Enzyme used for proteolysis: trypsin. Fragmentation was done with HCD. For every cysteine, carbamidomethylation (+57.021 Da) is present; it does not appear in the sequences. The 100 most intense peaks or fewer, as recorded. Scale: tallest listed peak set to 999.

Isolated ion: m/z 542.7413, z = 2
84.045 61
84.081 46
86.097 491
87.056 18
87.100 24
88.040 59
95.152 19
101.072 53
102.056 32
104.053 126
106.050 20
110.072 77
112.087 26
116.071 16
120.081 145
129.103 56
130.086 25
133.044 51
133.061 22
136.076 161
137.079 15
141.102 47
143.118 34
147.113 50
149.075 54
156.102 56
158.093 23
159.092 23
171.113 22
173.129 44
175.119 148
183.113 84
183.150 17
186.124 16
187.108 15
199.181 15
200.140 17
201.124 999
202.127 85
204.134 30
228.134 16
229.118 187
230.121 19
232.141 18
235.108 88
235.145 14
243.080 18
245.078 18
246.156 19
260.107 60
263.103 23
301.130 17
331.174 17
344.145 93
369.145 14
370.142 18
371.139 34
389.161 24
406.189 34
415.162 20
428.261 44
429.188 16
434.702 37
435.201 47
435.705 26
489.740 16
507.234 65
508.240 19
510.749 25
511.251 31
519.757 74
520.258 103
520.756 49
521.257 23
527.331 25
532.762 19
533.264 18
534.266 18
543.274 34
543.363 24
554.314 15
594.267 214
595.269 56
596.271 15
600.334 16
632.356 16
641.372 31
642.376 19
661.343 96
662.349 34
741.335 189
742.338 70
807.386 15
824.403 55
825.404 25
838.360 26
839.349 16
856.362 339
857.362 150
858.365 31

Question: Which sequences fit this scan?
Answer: DIDFSTCAR, 99%

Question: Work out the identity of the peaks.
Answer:
* 175.119 = y1+
* 246.156 = y2+
* 406.189 = y3+
* 507.234 = y4+
* 594.267 = y5+
* 741.335 = y6+
* 856.362 = y7+
* 229.118 = b2+
* 344.145 = b3+
* 158.093 = y1-NH3+
* 389.161 = y3-NH3+
* 88.040 = a1+
* 201.124 = a2+
* 235.108 = int. FS
* 263.103 = int. DF
* 86.097 = Imm-L/I
* 112.087 = Imm-R-NH3
* 120.081 = Imm-F
* 133.044 = Imm-C(cam)
* 87.100 = Imm-L/I M+1
* 202.127 = a2+ M+1
* 230.121 = b2+ M+1
* 508.240 = y4+ M+1
* 595.269 = y5+ M+1
* 596.271 = y5+ M+2
* 742.338 = y6+ M+1
* 857.362 = y7+ M+1
* 858.365 = y7+ M+2

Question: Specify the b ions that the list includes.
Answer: b2 and b3.

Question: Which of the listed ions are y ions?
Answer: y1, y2, y3, y4, y5, y6 and y7.

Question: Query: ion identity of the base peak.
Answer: The ion at m/z 201.124 is a2+, corresponding to the first 2 residues (DI), charge 1+, minus CO.